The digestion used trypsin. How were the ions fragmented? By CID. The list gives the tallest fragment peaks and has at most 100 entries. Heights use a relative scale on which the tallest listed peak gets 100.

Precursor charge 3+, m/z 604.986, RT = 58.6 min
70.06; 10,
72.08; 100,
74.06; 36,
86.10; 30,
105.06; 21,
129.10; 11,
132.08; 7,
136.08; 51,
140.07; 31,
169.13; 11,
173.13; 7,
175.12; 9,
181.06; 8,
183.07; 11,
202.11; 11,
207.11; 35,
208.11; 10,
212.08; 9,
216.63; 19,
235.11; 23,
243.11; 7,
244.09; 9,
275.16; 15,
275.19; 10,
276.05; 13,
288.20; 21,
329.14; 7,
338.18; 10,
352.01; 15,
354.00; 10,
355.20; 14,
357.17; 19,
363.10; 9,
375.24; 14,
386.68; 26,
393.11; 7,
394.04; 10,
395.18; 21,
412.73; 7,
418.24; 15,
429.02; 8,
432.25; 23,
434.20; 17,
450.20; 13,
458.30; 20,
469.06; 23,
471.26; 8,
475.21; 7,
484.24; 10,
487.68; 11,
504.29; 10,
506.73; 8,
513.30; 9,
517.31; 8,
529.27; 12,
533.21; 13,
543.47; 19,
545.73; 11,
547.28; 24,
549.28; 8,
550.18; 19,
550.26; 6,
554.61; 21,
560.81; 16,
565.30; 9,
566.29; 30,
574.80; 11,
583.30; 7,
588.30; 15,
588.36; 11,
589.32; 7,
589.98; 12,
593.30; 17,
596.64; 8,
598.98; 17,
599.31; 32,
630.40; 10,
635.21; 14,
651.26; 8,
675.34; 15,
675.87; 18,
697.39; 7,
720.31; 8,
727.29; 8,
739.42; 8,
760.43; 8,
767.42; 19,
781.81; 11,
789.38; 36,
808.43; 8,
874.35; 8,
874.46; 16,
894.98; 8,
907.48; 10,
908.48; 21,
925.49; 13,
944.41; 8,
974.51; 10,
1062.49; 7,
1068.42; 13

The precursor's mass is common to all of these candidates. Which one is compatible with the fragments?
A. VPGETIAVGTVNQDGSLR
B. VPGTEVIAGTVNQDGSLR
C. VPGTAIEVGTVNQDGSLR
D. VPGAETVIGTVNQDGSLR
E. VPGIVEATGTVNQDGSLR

VPGTEVIAGTVNQDGSLR, listed as B.

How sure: very high, 99%
Explained peaks: y1 = 175.12, y2 = 288.20, y3 = 375.24, y4 = 432.25, y4^2+ = 216.63, y5 = 547.28, y6 = 675.34, y6^2+ = 338.18, y7 = 789.38, b4 = 355.20, b5 = 484.24, b6 = 583.30, b8 = 767.42, b10 = 925.49, y5-18 = 529.27, y7-17^2+ = 386.68, b6-18 = 565.30, b10-18 = 907.48, a2 = 169.13, a8 = 739.42, precursor-18^3+ = 598.98, precursor-17^3+ = 599.31, P immonium = 70.06, V immonium = 72.08, T immonium = 74.06, L/I immonium = 86.10